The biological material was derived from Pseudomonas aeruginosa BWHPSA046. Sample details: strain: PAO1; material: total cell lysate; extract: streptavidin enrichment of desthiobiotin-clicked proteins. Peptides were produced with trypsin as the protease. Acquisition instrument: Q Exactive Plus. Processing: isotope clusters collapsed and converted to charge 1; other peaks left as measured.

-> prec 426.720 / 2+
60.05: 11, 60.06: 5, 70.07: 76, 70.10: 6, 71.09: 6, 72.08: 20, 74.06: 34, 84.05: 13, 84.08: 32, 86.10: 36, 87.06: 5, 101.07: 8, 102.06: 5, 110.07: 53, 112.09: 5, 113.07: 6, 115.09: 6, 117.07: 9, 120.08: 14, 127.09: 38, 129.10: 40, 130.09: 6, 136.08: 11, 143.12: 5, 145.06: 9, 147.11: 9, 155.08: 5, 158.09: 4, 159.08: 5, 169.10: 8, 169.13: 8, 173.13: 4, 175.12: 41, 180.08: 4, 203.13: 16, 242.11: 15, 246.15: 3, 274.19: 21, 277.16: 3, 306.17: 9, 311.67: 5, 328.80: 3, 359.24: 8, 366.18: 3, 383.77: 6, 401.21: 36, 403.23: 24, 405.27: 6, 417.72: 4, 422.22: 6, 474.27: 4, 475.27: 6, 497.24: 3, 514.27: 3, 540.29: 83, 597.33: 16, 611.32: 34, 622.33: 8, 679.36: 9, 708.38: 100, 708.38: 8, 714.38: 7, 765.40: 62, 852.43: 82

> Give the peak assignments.
y1 +R 175.12
y2 +V 274.19
y3 +E 403.23
y4 +H 540.29
y5 +A 611.32
y5^2+ 306.17
y6 +P 708.38
y7 +G 765.40
b2 +SG 145.06
b3 +P 242.11
y1-NH3 158.09
a1 60.05
a2 117.07
parent-H2O^2+ 417.72
parent 852.43
int(GP-CO) 127.09
int(GP) 155.08
int(PA) 169.10
Imm-P 70.07
Imm-V 72.08
Imm-E-H2O 84.05
Imm-E 102.06
Imm-H 110.07
Imm-R-NH3 112.09

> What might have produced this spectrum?
SGPAHEVR
Probability: 0.99
Could also be: -

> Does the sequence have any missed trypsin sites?
Zero missed sites.

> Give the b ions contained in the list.
b2 and b3.